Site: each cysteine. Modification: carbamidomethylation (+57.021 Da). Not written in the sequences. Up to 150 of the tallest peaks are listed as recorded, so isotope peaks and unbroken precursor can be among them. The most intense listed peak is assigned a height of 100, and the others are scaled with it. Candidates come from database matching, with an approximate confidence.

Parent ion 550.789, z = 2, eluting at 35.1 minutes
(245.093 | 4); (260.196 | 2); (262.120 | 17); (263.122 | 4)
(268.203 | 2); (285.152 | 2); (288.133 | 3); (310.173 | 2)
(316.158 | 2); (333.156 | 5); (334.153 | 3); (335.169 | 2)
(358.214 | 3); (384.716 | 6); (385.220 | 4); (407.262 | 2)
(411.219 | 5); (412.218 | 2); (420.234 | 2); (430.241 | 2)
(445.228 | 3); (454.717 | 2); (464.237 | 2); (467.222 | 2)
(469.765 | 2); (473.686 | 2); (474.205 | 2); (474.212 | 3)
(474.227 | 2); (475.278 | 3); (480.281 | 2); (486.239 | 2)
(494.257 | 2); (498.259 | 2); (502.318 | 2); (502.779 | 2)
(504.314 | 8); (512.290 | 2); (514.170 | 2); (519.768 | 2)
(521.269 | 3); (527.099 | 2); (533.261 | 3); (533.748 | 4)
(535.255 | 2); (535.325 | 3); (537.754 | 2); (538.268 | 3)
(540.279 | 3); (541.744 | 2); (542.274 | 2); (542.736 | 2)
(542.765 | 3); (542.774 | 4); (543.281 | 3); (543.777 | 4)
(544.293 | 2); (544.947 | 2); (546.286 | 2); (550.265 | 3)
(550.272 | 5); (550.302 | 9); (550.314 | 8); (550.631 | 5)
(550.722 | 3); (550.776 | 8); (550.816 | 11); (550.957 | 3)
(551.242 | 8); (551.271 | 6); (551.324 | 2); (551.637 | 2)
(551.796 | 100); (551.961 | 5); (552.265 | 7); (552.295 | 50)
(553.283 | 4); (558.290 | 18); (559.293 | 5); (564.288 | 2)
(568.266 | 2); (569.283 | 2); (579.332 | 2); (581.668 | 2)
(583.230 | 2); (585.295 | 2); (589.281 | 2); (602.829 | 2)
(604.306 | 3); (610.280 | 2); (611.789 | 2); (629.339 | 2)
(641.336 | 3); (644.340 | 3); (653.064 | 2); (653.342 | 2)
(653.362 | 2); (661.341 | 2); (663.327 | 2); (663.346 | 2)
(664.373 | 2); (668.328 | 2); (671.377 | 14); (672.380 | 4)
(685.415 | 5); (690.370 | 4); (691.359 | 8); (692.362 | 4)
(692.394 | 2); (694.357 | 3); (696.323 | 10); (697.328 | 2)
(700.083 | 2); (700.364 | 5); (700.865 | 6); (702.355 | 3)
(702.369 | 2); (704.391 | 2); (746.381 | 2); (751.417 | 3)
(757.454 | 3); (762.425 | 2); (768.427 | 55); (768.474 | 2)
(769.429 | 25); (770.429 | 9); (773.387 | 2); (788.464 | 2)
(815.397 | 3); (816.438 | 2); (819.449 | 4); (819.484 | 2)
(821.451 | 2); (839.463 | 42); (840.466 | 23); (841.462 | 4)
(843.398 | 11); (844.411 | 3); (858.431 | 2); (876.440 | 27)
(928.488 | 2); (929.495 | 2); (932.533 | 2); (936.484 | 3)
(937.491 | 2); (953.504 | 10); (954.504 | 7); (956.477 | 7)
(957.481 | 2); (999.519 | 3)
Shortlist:
1. FNAPIFTYK, 0.99
Formula: C55H77N11O13 | Theoretical neutral mass: 1099.5702 Da | Matched intensity: 35% | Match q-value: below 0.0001
Peaks accounted for: 245.093 (b2-NH3) | 262.120 (b2) | 263.122 (b2 isotope) | 310.173 (y2) | 333.156 (b3) | 358.214 (int. PIF) | 384.716 (y6 2+) | 385.220 (y6 2+ isotope) | 411.219 (y3) | 420.234 (y7 2+) | 540.279 (y4-H2O) | 542.274 (p-NH3 2+) | 558.290 (y4) | 559.293 (y4 isotope) | 653.362 (y5-H2O) | 671.377 (y5) | 672.380 (y5 isotope) | 690.370 (b6) | 751.417 (y6-NH3) | 768.427 (y6) | 769.429 (y6 isotope) | 770.429 (y6 2nd isotope) | 773.387 (b7-H2O) | 821.451 (y7-H2O) | 839.463 (y7) | 840.466 (y7 isotope) | 841.462 (y7 2nd isotope) | 936.484 (y8-NH3) | 937.491 (y8-NH3 isotope) | 953.504 (y8) | 954.504 (y8 isotope)

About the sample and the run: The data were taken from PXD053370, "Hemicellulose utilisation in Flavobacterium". The sample was sourced from Flavobacterium sp. F52. Experimental condition: material: whole cells; medium: minimal A medium with glucose. Digestion was done with trypsin. Instrument: Orbitrap Fusion.